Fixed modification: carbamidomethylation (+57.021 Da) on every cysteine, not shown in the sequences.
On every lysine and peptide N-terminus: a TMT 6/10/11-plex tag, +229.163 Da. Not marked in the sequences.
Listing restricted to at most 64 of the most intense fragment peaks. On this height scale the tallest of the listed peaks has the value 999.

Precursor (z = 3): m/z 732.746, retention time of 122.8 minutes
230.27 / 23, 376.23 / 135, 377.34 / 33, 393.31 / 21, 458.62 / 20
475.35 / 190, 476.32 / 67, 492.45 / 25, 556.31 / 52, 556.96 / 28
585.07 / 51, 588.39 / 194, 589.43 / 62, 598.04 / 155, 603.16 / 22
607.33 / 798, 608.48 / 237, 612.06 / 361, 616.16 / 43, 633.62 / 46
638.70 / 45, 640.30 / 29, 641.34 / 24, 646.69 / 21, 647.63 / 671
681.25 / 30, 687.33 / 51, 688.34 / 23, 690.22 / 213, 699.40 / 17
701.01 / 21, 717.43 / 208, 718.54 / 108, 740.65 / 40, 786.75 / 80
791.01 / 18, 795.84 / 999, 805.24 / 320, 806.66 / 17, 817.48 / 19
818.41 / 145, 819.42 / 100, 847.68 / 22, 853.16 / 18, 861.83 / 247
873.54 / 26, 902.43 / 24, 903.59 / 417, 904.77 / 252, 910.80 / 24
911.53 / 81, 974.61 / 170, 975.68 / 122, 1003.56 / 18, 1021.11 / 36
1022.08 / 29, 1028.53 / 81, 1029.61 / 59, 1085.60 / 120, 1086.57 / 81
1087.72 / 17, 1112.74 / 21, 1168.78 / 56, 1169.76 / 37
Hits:
1) YVDPNPLGHAWEIVK (confidence 99%)
PTMs: only the fixed ones
Formula: C98[13C]8H160N22[15N]2O26
Calculated mass: 2195.2145 Da
Share of listed intensity explained: 84%
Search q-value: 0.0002
Protein's organism: Paratrimastix pyriformis
Residues whose order the peaks leave open: V2-D3, P4-N5, P6-L7
Interpreted peaks: y1 376.23 | y2 475.35 | y3 588.39 | y4 717.43 | y5 903.59 | y6 974.61 | y7(2+) 556.31 | y8 1168.78 | y8(2+) 585.07 | y10(2+) 690.22 | b1 393.31 | b3 607.33 | b5 818.41 | b7 1028.53 | b8 1085.60 | b9(2+) 612.06 | b10(2+) 647.63 | b12(2+) 805.24 | b13(2+) 861.83 | y12(2+) or b12-H2O(2+) 795.84 | y1 isotope 377.34 | y2 isotope 476.32 | y3 isotope 589.43 | b3 isotope 608.48 | y4 isotope 718.54 | y5 isotope 904.77 | y6 isotope 975.68 | b7 isotope 1029.61 | b8 isotope 1086.57 | y8 isotope 1169.76

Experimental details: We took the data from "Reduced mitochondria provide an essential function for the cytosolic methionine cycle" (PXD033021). Origin (species): Paratrimastix pyriformis. Recorded for this sample: material: cells; tmt channels: differential centrifugation subcellular fractions (LOPIT). Digestion was done with trypsin. Instrument and fragmentation method: Orbitrap Fusion, CID. Low-resolution MS/MS; allow 0.5 m/z on fragment masses.